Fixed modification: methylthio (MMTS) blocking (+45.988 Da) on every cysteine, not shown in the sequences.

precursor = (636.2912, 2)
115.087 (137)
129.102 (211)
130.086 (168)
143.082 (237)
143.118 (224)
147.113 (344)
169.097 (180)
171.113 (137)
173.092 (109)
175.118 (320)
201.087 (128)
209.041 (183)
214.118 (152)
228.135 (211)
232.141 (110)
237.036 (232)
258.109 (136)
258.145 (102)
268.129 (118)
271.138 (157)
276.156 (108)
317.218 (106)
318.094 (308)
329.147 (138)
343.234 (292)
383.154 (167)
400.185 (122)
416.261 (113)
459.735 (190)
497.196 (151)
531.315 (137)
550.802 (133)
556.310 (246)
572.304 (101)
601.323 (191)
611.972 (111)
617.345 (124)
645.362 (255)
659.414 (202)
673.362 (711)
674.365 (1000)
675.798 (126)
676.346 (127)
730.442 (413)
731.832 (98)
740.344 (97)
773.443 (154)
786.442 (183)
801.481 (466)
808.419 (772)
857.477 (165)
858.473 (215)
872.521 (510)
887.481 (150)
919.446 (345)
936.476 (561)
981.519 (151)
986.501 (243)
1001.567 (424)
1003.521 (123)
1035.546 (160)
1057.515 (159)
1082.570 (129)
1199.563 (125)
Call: CSVQYNTSPVK
Probability: 99%
Competing matches: nothing close
PTMs: only the fixed ones
Molecular formula: C53H86N14O18S2
Theoretical neutral mass: 1270.5686 Da
Matched intensity: 30%
Bond coverage: 7 of 10
From protein: BWK3 (Q5VLR6)
Protein positions: 225-235
Organism: Rattus norvegicus
Observed mass: 1270.568 Da
Annotated peaks: 129.102 y(1)-18 | 130.086 y(1)-17 | 147.113 y(1) | 209.041 a(2) | 237.036 b(2) | 318.094 b(3)-18 | 343.234 y(3) | 400.185 int. NTSP | 459.735 y(8)-18(2+) | 531.315 y(5) | 645.362 y(6) | 808.419 y(7) | 919.446 y(8)-17 | 936.476 y(8) | 1035.546 y(9)

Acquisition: Sampled organism(s): Rattus norvegicus. Sample details: strain: BXH6 recombinant inbred; material: liver; genotype: wild type. The peptides result from digestion with trypsin. The spectra come from Orbitrap Exploris 480, and fragmentation was by HCD.